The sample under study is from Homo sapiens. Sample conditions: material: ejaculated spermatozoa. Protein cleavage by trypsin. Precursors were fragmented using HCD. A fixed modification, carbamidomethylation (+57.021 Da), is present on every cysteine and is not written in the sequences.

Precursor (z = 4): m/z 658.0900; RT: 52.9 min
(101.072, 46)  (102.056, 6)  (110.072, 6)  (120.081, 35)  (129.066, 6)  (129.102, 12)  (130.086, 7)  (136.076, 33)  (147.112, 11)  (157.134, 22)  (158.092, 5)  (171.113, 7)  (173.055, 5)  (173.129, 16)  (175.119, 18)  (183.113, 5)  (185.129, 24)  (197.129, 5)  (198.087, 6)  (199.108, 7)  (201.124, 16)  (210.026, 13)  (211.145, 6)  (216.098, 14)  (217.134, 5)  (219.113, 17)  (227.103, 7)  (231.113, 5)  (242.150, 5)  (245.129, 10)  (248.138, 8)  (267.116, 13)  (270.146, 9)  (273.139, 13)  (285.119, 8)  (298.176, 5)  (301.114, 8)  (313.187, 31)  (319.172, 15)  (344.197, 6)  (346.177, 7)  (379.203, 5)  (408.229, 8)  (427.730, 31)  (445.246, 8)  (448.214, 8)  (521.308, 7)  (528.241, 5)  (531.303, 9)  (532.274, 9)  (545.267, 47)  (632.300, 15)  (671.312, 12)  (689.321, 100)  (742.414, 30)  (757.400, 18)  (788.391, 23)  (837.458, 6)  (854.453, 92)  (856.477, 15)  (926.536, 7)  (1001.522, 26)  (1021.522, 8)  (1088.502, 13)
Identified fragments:
y(1) +R: 175.119
y(3) +SG: 319.172
y(4) +E: 448.214
y(5) +P: 545.267
y(5)²⁺: 273.139
y(6) +S: 632.300
y(7) +G: 689.321
y(8) +V: 788.391
y(11) +GN(deam)Q: 1088.502
b(2) +TP: 199.108
b(3) +F: 346.177
b(4) +V: 445.246
b(5) +S: 532.274
b(7) +PL: 742.414
b(9) +LA: 926.536
y(1)-NH3: 158.092
y(4)-NH3²⁺: 216.098
y(5)-NH3: 528.241
y(7)-H2O: 671.312
a(2): 171.113
internal SPL: 298.176
internal GN(deam)Q: 301.114
internal PFV: 344.197
immonium Q: 101.072
immonium E: 102.056
immonium F: 120.081
Best hit: TPFVSPLLASQSLSIGN(deam)QVGSPESGR
Estimated confidence: medium
Other possibilities: TPFVSPLLASQSLSIGNQ(deam)VGSPESGR - very low
Protein: Acrosin-binding protein (ACRBP, Q8NEB7)
Position in protein: 402-427
Neutral mass: 2628.331 Da